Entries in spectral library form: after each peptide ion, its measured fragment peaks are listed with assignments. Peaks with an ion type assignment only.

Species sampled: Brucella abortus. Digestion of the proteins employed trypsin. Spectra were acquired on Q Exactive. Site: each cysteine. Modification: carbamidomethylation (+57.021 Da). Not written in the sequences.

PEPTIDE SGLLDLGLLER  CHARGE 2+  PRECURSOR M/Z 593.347
143.118 (1) (GL-CO internal)
145.061 (5) (b2)
171.113 (3) (GL internal)
175.119 (15) (y1)
199.181 (6) (LL-CO internal)
201.123 (2) (LD-CO internal)
227.176 (2) (LL internal)
229.119 (5) (LD internal)
230.151 (3) (a3)
240.135 (3) (b3-H2O)
258.146 (48) (b3)
286.141 (2) (DLG internal)
287.136 (2) (y2-NH3)
304.161 (7) (y2)
342.202 (6) (LLD internal)
343.235 (1) (a4)
371.230 (5) (b4)
399.223 (5) (GLLD internal)
400.218 (3) (y3-NH3)
417.247 (8) (y3)
468.246 (3) (b5-H2O)
486.257 (5) (b5)
530.330 (7) (y4)
570.324 (2) (y5-NH3)
587.349 (66) (y5)
700.436 (68) (y6)
797.452 (2) (y7-H2O)
798.437 (2) (y7-NH3)
815.464 (100) (y7)
928.547 (56) (y8)
1041.632 (3) (y9)
Assignment confidence: 0.99